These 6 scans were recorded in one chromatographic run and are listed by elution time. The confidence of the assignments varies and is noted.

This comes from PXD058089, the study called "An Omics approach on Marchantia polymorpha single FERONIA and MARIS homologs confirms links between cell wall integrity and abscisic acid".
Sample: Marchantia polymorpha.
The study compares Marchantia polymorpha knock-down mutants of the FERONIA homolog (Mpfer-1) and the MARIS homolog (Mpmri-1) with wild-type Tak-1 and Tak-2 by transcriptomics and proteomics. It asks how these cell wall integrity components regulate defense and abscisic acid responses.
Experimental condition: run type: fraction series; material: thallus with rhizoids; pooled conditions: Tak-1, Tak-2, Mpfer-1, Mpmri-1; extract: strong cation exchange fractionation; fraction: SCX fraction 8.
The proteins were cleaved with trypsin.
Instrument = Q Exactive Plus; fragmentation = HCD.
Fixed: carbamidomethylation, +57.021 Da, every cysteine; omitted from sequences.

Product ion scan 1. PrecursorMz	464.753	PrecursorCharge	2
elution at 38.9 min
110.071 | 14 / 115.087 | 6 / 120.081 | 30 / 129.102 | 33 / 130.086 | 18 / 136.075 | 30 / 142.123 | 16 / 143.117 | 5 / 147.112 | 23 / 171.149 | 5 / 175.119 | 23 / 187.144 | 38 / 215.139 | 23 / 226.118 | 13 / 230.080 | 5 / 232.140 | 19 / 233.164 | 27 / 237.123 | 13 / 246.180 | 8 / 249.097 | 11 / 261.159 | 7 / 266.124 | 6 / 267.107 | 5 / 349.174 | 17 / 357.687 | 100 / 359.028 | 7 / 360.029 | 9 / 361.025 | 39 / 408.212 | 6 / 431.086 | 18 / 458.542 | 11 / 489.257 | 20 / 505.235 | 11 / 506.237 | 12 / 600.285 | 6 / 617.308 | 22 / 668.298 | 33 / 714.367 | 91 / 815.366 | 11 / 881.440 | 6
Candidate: ITPQQWR
Probability: 0.90
Assigned peaks:
175.119 y1 +R
489.257 y3 +QW
617.308 y4 +Q
714.367 y5 +P
357.687 y5++
408.212 y6++ +T
215.139 b2 +IT
600.285 y4-NH3
349.174 y5-NH3++
187.144 a2
226.118 int. PQ

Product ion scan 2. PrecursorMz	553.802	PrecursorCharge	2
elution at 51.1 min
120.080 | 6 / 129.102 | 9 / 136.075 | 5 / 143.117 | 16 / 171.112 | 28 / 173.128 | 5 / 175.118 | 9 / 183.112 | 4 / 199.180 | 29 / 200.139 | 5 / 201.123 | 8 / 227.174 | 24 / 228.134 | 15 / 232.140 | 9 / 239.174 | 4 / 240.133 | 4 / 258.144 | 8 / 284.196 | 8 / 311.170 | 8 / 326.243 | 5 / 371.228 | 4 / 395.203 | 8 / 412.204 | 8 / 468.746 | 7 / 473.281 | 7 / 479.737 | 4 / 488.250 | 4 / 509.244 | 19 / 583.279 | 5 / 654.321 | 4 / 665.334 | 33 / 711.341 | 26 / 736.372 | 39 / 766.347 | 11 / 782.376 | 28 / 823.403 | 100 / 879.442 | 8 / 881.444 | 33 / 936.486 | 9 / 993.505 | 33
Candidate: LGSLYVANNR
Probability: 0.80
Assigned peaks:
175.118 y1 +R
736.372 y6
936.486 y8 +SL
468.746 y8++
993.505 y9 +G
171.112 b2 +LG
258.144 b3 +S
371.228 b4 +L
488.250 y9-H2O++
240.133 b3-H2O
143.117 a2
136.075 Y immonium
Apparently also in the isolation window: LIVAGASAYSR, 2+, precursor 554.31. Ions: b2 227.174, b3 326.243, y5 583.279, y6 654.321, y7 711.341, y8 782.376, y9 881.444

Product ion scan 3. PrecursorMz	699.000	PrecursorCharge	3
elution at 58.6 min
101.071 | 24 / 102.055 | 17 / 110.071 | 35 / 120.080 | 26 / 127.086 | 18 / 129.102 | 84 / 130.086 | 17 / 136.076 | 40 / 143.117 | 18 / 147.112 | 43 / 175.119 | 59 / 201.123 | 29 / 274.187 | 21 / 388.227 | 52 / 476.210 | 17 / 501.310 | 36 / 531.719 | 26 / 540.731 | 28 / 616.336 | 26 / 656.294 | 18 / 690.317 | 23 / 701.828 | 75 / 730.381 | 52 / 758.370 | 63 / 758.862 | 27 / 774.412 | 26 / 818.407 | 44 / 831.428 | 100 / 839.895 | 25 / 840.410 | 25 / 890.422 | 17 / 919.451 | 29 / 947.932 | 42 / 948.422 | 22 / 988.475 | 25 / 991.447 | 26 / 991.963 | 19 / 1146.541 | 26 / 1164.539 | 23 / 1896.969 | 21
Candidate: LSDTYINSGGMVAGDGERPR
Probability: 0.90
Assigned peaks:
175.119 y1 +R
701.828 y14++
758.370 y15++ +I
839.895 y16++ +Y
890.422 y17++ +T
947.932 y18++ +D
991.447 y19++ +S
201.123 b2 +LS
840.410 y8-NH3
102.055 E immonium
136.076 Y immonium

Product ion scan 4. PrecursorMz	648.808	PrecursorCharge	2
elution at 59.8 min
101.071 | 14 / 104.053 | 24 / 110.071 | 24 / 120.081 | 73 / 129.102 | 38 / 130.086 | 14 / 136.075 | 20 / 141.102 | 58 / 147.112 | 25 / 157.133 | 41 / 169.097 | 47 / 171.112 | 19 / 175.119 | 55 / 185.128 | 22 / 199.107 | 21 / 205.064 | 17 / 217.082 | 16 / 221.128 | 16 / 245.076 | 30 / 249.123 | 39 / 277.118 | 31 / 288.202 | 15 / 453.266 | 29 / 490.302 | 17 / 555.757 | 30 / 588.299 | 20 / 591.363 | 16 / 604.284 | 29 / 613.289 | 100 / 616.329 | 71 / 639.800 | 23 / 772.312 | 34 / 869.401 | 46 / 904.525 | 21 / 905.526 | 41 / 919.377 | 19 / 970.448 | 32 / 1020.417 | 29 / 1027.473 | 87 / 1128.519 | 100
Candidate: no confident match

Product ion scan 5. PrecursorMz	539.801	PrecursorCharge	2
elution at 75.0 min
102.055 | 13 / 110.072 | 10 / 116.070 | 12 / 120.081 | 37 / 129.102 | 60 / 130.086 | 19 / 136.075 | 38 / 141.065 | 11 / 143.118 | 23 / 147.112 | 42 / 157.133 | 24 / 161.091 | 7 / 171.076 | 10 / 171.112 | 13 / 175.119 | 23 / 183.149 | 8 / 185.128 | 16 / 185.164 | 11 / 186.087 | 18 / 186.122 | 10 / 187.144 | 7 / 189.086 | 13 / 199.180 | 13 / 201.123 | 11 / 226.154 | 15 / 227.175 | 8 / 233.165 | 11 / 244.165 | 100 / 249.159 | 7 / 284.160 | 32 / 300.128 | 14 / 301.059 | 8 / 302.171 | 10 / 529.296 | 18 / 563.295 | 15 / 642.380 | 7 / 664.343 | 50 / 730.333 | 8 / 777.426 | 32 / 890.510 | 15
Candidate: STLLTSIGMR
Probability: 0.95
Assigned peaks:
175.119 y1 +R
563.295 y5
664.343 y6 +T
777.426 y7 +L
890.510 y8 +L
189.086 b2 +ST
302.171 b3 +L
171.076 b2-H2O
284.160 b3-H2O
161.091 a2

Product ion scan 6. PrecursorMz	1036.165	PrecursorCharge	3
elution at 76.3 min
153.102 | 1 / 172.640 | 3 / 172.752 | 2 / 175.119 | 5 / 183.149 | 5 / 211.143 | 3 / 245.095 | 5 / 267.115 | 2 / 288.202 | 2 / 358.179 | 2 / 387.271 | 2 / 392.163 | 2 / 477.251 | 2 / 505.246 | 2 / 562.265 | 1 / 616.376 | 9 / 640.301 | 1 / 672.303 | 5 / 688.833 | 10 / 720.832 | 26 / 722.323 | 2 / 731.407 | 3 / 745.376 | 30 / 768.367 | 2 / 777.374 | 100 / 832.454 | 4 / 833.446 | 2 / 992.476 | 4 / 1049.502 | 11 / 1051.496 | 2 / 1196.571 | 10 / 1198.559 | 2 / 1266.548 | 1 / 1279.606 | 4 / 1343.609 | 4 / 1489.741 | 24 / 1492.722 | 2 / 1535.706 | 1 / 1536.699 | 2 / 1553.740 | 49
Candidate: not identified